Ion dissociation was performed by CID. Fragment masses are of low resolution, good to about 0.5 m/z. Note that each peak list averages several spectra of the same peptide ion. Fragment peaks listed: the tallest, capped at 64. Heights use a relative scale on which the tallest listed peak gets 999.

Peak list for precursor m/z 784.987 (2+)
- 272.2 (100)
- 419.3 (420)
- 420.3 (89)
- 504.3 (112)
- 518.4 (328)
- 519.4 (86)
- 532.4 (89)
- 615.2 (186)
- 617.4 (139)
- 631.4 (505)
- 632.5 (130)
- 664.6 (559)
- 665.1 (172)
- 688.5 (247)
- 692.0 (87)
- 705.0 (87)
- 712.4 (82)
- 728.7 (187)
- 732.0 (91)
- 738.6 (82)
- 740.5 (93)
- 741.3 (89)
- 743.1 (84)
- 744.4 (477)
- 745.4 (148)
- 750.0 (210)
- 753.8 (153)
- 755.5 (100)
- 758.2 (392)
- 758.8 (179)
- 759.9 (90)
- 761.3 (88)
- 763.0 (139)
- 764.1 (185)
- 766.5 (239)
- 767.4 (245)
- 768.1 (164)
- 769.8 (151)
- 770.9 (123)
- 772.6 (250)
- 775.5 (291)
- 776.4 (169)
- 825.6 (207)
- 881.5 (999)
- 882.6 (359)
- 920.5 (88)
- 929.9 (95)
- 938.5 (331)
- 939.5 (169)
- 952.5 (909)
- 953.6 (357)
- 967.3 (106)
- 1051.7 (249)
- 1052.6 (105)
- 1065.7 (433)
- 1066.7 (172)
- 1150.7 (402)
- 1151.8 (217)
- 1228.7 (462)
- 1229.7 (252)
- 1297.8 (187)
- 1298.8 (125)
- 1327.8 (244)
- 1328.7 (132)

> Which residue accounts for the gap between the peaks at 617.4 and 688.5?
The residue matching the gap of 71.1 is alanine (A), residue mass 71.0.

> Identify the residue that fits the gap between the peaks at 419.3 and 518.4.
The interval measures 99.1 and matches valine (V), residue mass 99.1.

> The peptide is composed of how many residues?
Its length is 13 residues.

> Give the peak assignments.
272.2: y2 +PR
419.3: y3 +F
518.4: y4 +V
631.4: y5 +I
744.4: y6 +L
881.5: y7 +H
952.5: y8 +A
1065.7: y9 +L
1228.7: y10 +Y
1327.8: y11 +V
664.6: y11++
728.7: y12++ +K
504.3: b4
617.4: b5 +L
688.5: b6 +A
825.6: b7 +H
938.5: b8 +L
1051.7: b9 +I
1150.7: b10 +V
1297.8: b11 +F
920.5: b8-H2O
420.3: y3 M+1
519.4: y4 M+1
632.5: y5 M+1
745.4: y6 M+1
882.6: y7 M+1
939.5: b8 M+1
953.6: y8 M+1
1052.6: b9 M+1
1066.7: y9 M+1
1151.8: b10 M+1
1229.7: y10 M+1
1298.8: b11 M+1
1328.7: y11 M+1

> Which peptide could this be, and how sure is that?
IKVYLAHLIVFPR
Match probability: 99%
Other possibilities: none close